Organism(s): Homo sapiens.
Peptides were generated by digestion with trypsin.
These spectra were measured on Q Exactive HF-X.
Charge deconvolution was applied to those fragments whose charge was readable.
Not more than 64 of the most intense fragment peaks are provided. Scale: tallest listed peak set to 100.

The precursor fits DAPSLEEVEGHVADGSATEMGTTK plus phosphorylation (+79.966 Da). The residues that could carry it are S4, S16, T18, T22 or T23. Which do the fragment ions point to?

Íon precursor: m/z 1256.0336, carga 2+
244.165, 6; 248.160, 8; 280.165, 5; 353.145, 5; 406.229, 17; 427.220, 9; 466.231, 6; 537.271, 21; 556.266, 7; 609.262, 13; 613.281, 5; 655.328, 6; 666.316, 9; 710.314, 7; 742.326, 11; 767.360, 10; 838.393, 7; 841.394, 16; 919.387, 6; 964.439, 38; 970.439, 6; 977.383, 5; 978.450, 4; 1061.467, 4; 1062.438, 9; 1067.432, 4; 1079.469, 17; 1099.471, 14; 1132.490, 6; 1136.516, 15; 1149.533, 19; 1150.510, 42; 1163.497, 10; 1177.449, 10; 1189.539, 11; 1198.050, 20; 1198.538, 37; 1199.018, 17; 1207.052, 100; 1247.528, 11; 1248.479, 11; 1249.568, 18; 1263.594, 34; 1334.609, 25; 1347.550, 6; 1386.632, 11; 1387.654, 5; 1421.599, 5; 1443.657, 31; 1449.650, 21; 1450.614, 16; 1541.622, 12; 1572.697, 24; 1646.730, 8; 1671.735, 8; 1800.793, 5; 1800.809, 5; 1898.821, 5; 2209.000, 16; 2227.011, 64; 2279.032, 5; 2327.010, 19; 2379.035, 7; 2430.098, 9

The peptide is DAPSLEEVEGHVADGS(+79.97)ATEMGTTK; the site is S16. S16, not T18, is consistent with y7 at 767.360 and y8 at 838.393. The evidence from y4 at 406.229, y5 at 537.271 and y7 at 767.360 fits S16 and not T22. The observation of y4 at 406.229, y5 at 537.271 and y7 at 767.360 is consistent with S16 and inconsistent with T23.

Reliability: very high
Peak identities: {"248.160": "y2", "353.145": "b4-H2O", "406.229": "y4", "427.220": "int(PSLE)", "466.231": "b5-H2O", "537.271": "y5", "556.266": "int(PSLEE)", "613.281": "b6", "655.328": "int(PSLEEV)", "666.316": "y6", "742.326": "b7", "767.360": "y7", "838.393": "y8", "841.394": "b8", "964.439": "y10-H3PO4", "970.439": "b9", "1062.438": "y10", "1079.469": "y11-H3PO4", "1149.533": "y23-H3PO4 2+", "1150.510": "y12-H3PO4", "1177.449": "y11", "1198.538": "y23 2+", "1207.052": "parent-H3PO4 2+", "1247.528": "parent-NH3 2+", "1248.479": "y12", "1249.568": "y13-H3PO4", "1263.594": "b12", "1334.609": "b13", "1347.550": "y13", "1386.632": "y14-H3PO4", "1443.657": "y15-H3PO4", "1449.650": "b14", "1541.622": "y15", "1572.697": "y16-H3PO4", "1646.730": "b17-H3PO4", "1671.735": "y17-H3PO4", "1800.809": "y18-H3PO4", "1898.821": "y18", "2227.011": "y22-H3PO4", "2379.035": "y23-NH3"}